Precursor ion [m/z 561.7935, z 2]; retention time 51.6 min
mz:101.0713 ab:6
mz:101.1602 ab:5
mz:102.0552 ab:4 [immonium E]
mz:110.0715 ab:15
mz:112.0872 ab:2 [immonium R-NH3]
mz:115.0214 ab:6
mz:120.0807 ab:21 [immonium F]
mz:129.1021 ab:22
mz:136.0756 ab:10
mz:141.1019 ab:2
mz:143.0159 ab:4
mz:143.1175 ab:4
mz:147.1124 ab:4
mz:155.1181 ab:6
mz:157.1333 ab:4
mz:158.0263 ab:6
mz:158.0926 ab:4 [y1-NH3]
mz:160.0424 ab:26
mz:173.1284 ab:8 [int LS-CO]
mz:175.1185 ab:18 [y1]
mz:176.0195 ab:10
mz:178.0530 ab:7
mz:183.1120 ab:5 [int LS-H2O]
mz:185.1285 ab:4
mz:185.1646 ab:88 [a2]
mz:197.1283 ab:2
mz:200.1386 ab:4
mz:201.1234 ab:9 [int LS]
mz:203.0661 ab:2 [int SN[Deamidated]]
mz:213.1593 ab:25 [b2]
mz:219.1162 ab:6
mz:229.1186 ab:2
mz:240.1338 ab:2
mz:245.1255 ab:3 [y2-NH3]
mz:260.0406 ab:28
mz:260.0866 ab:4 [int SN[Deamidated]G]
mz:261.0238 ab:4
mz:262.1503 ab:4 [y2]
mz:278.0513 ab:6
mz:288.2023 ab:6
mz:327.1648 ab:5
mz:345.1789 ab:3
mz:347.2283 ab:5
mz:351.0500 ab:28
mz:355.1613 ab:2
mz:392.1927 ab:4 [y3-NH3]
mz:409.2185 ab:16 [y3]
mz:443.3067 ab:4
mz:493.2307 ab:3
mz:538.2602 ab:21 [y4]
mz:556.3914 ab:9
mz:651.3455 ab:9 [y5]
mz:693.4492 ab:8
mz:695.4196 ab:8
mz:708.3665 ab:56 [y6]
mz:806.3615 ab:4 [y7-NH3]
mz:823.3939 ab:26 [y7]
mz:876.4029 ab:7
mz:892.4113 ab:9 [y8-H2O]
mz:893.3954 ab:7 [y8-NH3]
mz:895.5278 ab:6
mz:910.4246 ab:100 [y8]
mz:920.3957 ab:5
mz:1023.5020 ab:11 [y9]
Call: VLSN[Deamidated]GIEFSR 0.99
Modified residues: deamidation on N4
Molecular formula: C49H79N13O17
Explained intensity: 61%
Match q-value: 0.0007
Precursor neutral mass: 1121.572 Da

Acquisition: Material from Sus scrofa domesticus was analysed. Recorded for this sample: strain: primary endometrial cells; material: extracellular vesicles from cell culture medium; medium: DMEM without fetal bovine serum. Enzyme used for proteolysis: trypsin. These spectra were measured on Q Exactive.